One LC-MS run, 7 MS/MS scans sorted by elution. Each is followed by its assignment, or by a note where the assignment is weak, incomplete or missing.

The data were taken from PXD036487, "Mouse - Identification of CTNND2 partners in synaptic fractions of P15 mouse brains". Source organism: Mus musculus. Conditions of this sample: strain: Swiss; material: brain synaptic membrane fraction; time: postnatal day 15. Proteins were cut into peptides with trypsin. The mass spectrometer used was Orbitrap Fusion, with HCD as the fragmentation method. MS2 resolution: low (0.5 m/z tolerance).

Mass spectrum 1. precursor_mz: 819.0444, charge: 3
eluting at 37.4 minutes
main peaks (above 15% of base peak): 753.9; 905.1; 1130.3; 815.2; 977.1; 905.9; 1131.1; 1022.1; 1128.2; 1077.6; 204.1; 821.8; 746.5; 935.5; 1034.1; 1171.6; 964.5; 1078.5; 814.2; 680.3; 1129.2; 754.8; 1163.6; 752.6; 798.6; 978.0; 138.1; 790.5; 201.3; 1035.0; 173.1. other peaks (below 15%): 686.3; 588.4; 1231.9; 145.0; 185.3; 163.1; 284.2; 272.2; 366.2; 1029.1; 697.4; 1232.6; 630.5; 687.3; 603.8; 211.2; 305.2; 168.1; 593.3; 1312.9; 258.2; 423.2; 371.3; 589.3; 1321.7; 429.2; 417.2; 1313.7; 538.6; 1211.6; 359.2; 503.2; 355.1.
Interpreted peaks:
305.2 → y3 +ASK
964.5 → y9
905.1 → y16^2
603.8 → y16^3
977.1 → y18^2 +GS
1034.1 → y19^2 +N
1077.6 → y20^2 +S
1128.2 → y21^2 +T
752.6 → y21^3
1171.6 → y22^2 +S
201.3 → b2 +IS
503.2 → b5 +TSN
746.5 → b14^2
1211.6 → y11-H2O
371.3 → b4-H2O
173.1 → a2
284.2 → b3-H2O or y5^2
Top candidate: ISTSNGSPGFDYHQPGDKFDASK
Certainty: strong
Elemental formula: C107H155N29O38
Neutral mass: 2454.111 Da
Order not fixed by the main ion series: G6-S7, P8-Q14, P15-D20, A21-K23

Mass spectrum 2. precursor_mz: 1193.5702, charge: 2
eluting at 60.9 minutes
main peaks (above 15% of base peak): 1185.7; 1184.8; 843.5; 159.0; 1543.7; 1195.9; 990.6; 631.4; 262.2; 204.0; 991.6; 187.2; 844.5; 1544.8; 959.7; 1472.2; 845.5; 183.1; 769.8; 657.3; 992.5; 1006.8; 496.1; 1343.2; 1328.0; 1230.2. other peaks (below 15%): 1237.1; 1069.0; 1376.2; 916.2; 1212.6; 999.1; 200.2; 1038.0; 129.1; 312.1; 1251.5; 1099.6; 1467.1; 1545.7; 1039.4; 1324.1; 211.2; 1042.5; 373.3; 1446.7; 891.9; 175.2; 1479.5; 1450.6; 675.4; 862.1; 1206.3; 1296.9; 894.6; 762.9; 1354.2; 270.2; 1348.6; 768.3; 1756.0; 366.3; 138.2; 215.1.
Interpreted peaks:
175.2 → y1 +R
262.2 → y2 +S
1543.7 → y14
1756.0 → y16 +PD
631.4 → b5
843.5 → b7 +PD
373.3 → y3-H2O
657.3 → y6-NH3
129.1 → a1
1184.8 → p-H2O^2
844.5 → b7 isotope
1544.8 → y14 isotope
Top candidate: RTLMEPDQYSLGSYAPVSESR
Certainty: weak
Neutral mass: 2385.126 Da

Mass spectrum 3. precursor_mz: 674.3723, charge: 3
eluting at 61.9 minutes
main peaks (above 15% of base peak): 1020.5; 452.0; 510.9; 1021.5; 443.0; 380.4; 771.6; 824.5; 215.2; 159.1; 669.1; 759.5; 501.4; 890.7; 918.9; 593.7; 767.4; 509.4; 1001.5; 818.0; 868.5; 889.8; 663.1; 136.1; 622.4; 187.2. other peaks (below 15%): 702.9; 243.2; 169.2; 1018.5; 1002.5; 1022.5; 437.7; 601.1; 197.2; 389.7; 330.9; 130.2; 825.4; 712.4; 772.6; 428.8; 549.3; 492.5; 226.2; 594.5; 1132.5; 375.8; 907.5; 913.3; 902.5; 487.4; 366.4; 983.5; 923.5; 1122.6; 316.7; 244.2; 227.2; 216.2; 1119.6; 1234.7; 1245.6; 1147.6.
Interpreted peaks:
622.4 → y5
824.5 → y7 +CV
923.5 → y8 +V
1020.5 → y9 +P
510.9 → y9^2
1119.6 → y10 +V
243.2 → b2 +EL
902.5 → b8
1001.5 → b9 +V
501.4 → b9^2
549.3 → b5-H2O
443.0 → b8-H2O^2
983.5 → b9-H2O
492.5 → b9-H2O^2
215.2 → a2
452.0 → b8^2 or y3
136.1 → immonium Y
825.4 → y7 isotope
1002.5 → b9 isotope
1021.5 → y9 isotope
Top candidate: ELPKVPTHVPVCVLGNYR
Certainty: very strong
Elemental formula: C92H149N25O24S
Neutral mass: 2020.095 Da
Order not fixed by the main ion series: E1-L2, P3-H8, C12-V13, L14-R18

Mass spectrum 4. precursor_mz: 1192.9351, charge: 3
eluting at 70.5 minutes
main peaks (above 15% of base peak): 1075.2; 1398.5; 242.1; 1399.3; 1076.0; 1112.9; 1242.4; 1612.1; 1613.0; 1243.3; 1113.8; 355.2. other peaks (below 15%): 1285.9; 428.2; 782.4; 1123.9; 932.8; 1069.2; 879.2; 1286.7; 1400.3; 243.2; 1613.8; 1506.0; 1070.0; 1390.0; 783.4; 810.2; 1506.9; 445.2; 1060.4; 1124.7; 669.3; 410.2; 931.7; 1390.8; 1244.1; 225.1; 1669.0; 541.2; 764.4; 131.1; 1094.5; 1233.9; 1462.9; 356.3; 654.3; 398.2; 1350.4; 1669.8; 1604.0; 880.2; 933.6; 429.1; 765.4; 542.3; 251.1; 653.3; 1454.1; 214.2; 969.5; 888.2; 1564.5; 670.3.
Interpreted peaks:
445.2 → y4
810.2 → y16^2
888.2 → y18^2 +GV
931.7 → y19^2 +S
1242.4 → y26^2
1285.9 → y27^2 +S
1398.5 → y29^2 +PQ
932.8 → y29^3
1506.0 → y31^2 +SQ
1612.1 → y33^2 +PD
1075.2 → y33^3
1112.9 → y34^3 +I
242.1 → b2 +IQ
355.2 → b3 +I
654.3 → b6 +PDS
782.4 → b7 +Q
1094.5 → b10 +PQS
1123.9 → b24^2
428.2 → y4-NH3
225.1 → b2-NH3
764.4 → b7-H2O
214.2 → a2
879.2 → b8 or y18-H2O^2
1069.2 → y33-H2O^3 or y33-NH3^3
356.3 → b3 isotope
429.1 → y4-NH3 isotope
783.4 → b7 isotope
Top candidate: IQIPDSQPQSPGPLGSLSGVGSSGGLSNRNEDNALK
Certainty: strong
Elemental formula: C149H246N46O56
Neutral mass: 3575.783 Da
Order not fixed by the main ion series: I1-Q2, P4-D5, P8-Q9, P11-L17, G19-V20, G21-G24, G25-D32, N33-K36

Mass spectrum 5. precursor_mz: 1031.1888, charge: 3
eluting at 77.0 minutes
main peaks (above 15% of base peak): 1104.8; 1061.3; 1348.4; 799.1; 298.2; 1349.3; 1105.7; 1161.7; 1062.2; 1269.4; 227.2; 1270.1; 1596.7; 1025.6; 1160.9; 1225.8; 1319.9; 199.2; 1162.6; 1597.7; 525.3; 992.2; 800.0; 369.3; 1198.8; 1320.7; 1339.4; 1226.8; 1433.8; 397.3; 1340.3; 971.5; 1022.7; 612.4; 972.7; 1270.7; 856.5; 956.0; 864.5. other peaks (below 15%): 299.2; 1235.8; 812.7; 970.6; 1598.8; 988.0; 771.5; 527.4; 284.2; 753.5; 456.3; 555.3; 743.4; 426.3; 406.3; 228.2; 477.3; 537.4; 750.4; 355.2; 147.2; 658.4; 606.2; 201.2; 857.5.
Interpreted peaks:
147.2 → y1 +K
406.3 → y3 +MQ
477.3 → y4 +A
864.5 → y8
1162.6 → y11 +GQI
750.4 → y14^2 +HAE
1596.7 → y15 +P
799.1 → y15^2
1061.3 → y20^2
1104.8 → y21^2 +S
1160.9 → y22^2 +I
1225.8 → y23^2 +E
1269.4 → y24^2 +S
1319.9 → y25^2 +T
1348.4 → y26^2 +G
956.0 → y28^3 +AV
227.2 → b2 +LL
298.2 → b3 +A
397.3 → b4 +V
555.3 → b6 +GT
771.5 → b8 +SE
971.5 → b10 +IS
537.4 → b6-H2O
753.5 → b8-H2O
199.2 → a2
369.3 → a4
426.3 → a5
743.4 → a8
1025.6 → p-H2O^3
1597.7 → y15 isotope
Top candidate: LLAVGTSEISPQAIDPHAEGQIGQMAAMQK
Certainty: very strong
Elemental formula: C132H219N37O44S2
Neutral mass: 3090.545 Da
Order not fixed by the main ion series: P11-D15, H17-E19, G20-I22, G23-A26, M28-Q29

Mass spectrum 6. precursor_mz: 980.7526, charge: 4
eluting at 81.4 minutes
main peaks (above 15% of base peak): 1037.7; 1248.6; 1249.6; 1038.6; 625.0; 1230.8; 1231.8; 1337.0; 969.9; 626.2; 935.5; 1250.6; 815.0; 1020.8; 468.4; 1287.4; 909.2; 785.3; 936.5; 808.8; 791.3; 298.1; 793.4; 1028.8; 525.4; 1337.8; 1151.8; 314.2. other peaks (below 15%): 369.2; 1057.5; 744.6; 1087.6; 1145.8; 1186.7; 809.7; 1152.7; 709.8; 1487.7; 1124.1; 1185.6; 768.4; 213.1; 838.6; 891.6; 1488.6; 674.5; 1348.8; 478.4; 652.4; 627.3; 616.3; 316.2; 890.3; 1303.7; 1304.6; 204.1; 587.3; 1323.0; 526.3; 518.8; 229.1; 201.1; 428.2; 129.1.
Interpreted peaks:
428.2 → y4
525.4 → y5 +P
838.6 → y8 +PDT
935.5 → y9 +P
518.8 → y10^2 +T
1248.6 → y12 +PD
625.0 → y12^2
674.5 → y13^2 +V
1303.7 → b12
652.4 → b12^2
1487.7 → b14 +PS
744.6 → b14^2
793.4 → b15^2 +P
890.3 → b17^2 +PP
1037.7 → b20^2 +PPT
1230.8 → b24^2
1287.4 → b25^2 +L
1337.0 → b26^2 +V
129.1 → y1-H2O
314.2 → y3-NH3 or y6^2
468.4 → y9^2 or b4
1151.8 → b22^2 or y34^3
526.3 → y5 isotope
936.5 → y9 isotope
1249.6 → y12 isotope
1304.6 → b12 isotope
1488.6 → b14 isotope
Top candidate: IPQEPRPSPEGDPSPPPPPTPMSALVPDTPPDTPPALK
Certainty: strong
Elemental formula: C176H275N43O56S
Neutral mass: 3918.981 Da
Order not fixed by the main ion series: I1-D12, P13-S14, P18-T20, P21-A24, P27-D28, P31-T33, P35-K38

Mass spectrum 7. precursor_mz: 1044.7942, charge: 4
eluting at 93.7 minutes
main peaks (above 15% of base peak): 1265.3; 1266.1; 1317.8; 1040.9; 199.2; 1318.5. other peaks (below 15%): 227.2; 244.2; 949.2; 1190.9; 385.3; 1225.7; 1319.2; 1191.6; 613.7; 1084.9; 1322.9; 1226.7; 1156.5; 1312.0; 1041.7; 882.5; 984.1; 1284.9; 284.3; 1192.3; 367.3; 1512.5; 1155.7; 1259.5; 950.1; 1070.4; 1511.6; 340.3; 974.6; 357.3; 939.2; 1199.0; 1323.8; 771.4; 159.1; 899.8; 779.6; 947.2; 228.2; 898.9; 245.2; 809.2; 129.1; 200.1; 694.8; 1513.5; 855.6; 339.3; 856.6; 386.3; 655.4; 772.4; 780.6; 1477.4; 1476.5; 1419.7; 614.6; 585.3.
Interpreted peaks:
244.2 → y2 +PK
655.4 → y6
855.6 → y8 +SL
1225.7 → y12
939.2 → y17^2
1084.9 → y19^2 +YK
1190.9 → y21^2 +PD
1511.6 → y27^2
1317.8 → y35^3
227.2 → b2 +LL
284.3 → b3 +G
385.3 → b4 +T
1155.7 → b10
129.1 → y1-H2O
367.3 → b4-H2O
199.2 → a2
159.1 → immonium W
386.3 → b4 isotope
1226.7 → y12 isotope
Top candidate: LLGTPTEEQWPAMTKLPDYKPYPMYPATTSLVNVVPK
Certainty: strong
Elemental formula: C194H299N43O55S2
Neutral mass: 4175.148 Da
Order not fixed by the main ion series: P5-W10, P11-L16, P17-D18, Y19-K20, P21-Y25, P26-T29, S30-L31, V32-V35, P36-K37